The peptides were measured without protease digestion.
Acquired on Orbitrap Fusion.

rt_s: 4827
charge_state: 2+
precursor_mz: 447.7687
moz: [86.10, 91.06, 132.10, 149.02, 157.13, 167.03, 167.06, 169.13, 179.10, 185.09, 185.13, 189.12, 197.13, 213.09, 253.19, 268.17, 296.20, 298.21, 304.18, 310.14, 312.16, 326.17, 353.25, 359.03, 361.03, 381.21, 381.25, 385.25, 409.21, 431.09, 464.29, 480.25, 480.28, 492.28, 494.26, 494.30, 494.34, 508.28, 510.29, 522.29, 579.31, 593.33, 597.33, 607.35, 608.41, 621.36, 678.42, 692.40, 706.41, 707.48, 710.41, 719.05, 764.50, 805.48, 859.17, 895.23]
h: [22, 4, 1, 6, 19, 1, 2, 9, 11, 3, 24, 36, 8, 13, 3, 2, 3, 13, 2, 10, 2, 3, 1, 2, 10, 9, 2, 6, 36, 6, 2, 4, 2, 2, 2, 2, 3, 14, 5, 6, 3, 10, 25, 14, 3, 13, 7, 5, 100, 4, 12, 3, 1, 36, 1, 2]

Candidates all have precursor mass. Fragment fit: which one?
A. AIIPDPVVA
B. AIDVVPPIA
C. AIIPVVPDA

A, peptide AIIPDPVVA.

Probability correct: 99%
Peak identities:
* 706.41 = b7
* 805.48 = b8
* 409.21 = internal PDPV
* 189.12 = y2
* 597.33 = y6
* 185.13 = b2
* 86.10 = imm L/I
* 157.13 = a2
* 508.28 = internal PDPVV
* 607.35 = b6
* 298.21 = b3
* 213.09 = internal PD
* 710.41 = y7
* 310.14 = internal PDP
* 169.13 = internal PV-CO
* 197.13 = internal PV
* 678.42 = a7
* 385.25 = y4
* 692.40 = y7-H2O
* 510.29 = b5
* 326.17 = internal IPD
* 296.20 = internal PVV
* 185.09 = internal PD-CO
* 579.31 = y6-H2O
* 312.16 = internal DPV
* 492.28 = b5-H2O